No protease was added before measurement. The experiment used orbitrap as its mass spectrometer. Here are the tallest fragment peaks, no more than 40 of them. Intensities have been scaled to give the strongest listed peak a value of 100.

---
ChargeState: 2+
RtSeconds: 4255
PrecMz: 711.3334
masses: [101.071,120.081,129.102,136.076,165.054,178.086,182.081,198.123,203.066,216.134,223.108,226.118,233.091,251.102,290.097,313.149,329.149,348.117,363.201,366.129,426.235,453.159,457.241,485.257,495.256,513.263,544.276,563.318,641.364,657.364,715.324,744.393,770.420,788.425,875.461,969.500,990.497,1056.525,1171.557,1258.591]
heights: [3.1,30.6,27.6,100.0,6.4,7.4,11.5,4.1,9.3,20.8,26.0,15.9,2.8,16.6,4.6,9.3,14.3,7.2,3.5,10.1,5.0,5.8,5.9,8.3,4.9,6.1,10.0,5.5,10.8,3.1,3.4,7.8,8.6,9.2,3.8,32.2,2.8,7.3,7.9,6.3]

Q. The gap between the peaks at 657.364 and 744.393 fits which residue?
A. The residue matching the gap of 87.029 is serine (S), residue mass 87.032.

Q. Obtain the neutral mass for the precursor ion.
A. Mass (neutral) 1420.652 Da, computed as (m/z − 1.00728) × 2.

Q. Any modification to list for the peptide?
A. No modifications to list.

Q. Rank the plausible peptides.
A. YSDSPQSLSKFY - confident, 99%

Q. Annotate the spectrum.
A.
101.071,Q immonium
120.081,F immonium
136.076,Y immonium
182.081,y1
198.123,int(PQ-CO)
203.066,int(SD)
216.134,int(SK)
223.108,a2
226.118,int(PQ)
233.091,b2-H2O
251.102,b2
290.097,int(SDS)
313.149,int(SPQ)
329.149,y2
348.117,b3-H2O
363.201,int(SKF)
366.129,b3
426.235,int(PQSL)
453.159,b4
457.241,y3
485.257,y8^2+
513.263,int(PQSLS)
544.276,y4
641.364,int(PQSLSK)
657.364,y5
744.393,y6
969.500,y8
1056.525,y9
1171.557,y10
1258.591,y11